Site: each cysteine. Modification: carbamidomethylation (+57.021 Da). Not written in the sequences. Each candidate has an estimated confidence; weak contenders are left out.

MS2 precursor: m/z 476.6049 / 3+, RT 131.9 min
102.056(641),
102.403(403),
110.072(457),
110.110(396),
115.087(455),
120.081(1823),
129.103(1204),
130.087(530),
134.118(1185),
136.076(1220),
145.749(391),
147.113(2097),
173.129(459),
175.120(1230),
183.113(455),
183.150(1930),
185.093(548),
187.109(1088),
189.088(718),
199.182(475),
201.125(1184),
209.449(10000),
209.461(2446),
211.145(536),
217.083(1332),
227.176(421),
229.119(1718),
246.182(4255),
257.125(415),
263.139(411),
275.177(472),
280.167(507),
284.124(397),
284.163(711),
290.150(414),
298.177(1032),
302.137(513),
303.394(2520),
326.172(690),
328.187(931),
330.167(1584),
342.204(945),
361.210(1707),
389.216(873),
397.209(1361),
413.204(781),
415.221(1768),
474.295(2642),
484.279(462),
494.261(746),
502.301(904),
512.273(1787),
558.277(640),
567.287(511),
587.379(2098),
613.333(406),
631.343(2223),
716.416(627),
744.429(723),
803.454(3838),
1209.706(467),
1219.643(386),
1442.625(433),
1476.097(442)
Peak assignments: 102.056 (Imm-E), 129.103 (y1-H2O+), 130.087 (y1-NH3+), 147.113 (y1+), 201.125 (a2+), 229.119 (b2+), 246.182 (y2+), 280.167 (internal SPI-H2O), 284.124 (internal DVS-H2O), 284.163 (internal VSP), 298.177 (internal SPI), 302.137 (internal DVS), 328.187 (b3+), 330.167 (internal ISE), 342.204 (internal IID), 361.210 (y3+), 397.209 (b4-H2O+), 415.221 (b4+), 474.295 (y4+), 484.279 (a5+), 494.261 (b5-H2O+), 512.273 (b5+), 587.379 (y5+), 716.416 (y6+), 803.454 (y7+)
Candidate: LDVSPISEIIDVK [99%]
Modifications: none; Formula: C64H110N14O22; Share of listed intensity explained: 46%; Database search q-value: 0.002; Protein's organism: Drosophila melanogaster; Order not fixed by the main ion series: L1-D2

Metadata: The sample was taken from Drosophila melanogaster. The protease used was trypsin. Dissociation method: HCD.